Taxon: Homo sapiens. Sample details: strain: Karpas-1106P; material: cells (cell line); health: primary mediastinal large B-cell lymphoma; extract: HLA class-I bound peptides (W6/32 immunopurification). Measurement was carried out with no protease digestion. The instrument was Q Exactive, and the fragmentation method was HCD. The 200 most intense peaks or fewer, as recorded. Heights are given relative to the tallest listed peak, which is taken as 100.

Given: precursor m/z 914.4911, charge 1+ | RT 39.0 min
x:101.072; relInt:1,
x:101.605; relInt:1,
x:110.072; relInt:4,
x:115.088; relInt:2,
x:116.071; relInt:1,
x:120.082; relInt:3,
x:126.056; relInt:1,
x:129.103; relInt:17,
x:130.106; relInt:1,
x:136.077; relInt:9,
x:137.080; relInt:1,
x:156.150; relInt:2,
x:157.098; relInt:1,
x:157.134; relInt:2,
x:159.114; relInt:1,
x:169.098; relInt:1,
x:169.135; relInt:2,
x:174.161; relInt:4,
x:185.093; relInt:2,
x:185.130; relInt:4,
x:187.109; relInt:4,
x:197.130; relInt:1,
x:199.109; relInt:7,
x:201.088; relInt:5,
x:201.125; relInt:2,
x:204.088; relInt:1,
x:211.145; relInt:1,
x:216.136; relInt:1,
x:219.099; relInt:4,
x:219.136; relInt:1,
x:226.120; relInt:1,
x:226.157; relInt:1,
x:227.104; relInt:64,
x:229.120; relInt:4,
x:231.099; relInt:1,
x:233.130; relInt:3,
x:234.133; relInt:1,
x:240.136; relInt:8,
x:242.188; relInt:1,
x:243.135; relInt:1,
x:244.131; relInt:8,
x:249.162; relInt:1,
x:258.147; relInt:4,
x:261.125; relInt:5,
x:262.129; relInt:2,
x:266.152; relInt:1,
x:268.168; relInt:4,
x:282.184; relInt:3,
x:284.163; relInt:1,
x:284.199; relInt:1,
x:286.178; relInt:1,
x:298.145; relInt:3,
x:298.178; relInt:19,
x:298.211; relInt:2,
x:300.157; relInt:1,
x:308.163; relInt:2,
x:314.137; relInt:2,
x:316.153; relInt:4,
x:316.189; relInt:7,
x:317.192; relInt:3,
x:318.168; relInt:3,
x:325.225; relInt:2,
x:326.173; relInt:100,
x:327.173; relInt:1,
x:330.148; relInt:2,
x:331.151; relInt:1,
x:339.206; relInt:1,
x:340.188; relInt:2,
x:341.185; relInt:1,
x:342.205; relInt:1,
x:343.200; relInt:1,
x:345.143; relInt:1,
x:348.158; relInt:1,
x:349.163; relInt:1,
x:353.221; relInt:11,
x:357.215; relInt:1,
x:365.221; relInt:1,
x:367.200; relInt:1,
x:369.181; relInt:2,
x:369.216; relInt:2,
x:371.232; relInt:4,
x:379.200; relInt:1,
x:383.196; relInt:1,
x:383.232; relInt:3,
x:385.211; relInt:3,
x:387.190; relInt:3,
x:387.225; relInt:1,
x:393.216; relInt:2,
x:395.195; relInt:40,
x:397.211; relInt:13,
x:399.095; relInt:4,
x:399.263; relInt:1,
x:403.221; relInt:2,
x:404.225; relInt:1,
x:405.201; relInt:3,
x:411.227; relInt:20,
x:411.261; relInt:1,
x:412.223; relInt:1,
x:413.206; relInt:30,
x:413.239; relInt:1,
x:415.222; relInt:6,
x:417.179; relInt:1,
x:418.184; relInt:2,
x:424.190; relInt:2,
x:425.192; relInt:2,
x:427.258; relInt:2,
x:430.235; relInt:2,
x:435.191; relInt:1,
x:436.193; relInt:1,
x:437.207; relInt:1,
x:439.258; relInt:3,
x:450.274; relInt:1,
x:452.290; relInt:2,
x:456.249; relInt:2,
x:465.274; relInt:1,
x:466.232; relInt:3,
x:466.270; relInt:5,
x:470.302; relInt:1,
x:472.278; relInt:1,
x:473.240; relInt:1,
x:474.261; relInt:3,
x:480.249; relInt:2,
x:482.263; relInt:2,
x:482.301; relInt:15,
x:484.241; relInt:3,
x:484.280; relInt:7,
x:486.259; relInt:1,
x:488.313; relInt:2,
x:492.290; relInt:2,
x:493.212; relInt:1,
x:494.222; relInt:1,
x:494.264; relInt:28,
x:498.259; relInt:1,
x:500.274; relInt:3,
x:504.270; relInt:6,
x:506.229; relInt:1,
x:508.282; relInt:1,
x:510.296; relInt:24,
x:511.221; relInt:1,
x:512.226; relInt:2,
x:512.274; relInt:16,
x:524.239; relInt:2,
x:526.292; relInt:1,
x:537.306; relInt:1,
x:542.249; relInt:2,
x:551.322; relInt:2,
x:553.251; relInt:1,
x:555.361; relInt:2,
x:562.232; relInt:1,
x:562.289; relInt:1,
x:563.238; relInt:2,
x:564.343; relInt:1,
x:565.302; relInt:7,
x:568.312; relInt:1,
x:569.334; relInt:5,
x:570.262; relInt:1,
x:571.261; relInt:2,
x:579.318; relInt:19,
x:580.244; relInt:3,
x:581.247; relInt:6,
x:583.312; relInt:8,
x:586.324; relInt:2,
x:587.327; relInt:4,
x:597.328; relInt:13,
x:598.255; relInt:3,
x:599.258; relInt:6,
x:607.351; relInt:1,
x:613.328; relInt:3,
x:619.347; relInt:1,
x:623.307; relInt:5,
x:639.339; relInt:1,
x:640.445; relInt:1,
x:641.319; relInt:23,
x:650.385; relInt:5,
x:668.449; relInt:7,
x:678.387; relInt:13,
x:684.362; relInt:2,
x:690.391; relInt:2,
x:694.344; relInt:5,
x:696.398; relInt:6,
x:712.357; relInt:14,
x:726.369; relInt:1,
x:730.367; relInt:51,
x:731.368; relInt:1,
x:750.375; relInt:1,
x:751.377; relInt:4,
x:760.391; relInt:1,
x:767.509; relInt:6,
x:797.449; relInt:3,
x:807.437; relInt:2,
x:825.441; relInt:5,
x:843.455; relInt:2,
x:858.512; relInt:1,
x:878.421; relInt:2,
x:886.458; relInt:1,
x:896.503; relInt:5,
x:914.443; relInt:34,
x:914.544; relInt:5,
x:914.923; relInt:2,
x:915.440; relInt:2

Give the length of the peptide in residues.
9 residues in total.

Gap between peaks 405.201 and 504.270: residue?
Taking the difference yields 99.069, in agreement with valine (V), residue mass 99.068.

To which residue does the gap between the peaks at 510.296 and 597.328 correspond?
Delta = 87.032; match: serine (S) (residue mass 87.032).

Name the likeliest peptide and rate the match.
  ALPEVSVEA: confident, 99%

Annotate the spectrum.
157.134 a2, 185.130 b2, 201.088 y2-18, 219.099 y2, 268.168 internal VSV-18, 282.184 b3, 286.178 internal VSV, 300.157 y3-18, 308.163 internal PEV-18, 316.153 internal EVS, 318.168 y3, 326.173 internal PEV, 327.173 internal PEV iso1, 340.188 internal LPE, 383.232 a4, 387.190 y4-18, 393.216 b4-18, 405.201 y4, 411.227 b4, 413.206 internal PEVS, 415.222 internal EVSV, 439.258 internal LPEV, 482.301 a5, 486.259 y5-18, 492.290 b5-18, 504.270 y5, 510.296 b5, 512.274 internal PEVSV, 569.334 a6, 579.318 b6-18, 597.328 b6, 641.319 internal PEVSVE, 678.387 b7-18, 696.398 b7, 712.357 y7-18, 730.367 y7, 731.368 y7 iso1, 797.449 a8, 807.437 b8-18, 825.441 b8, 843.455 y8

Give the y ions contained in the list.
y2, y3, y4, y5, y7 and y8.

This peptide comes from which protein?
MAP7 domain-containing protein 3 (MAP7D3, Q8IWC1), residues 400 to 408.

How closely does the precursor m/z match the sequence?
m/z (calc) = 914.4829; error = +8.9 ppm.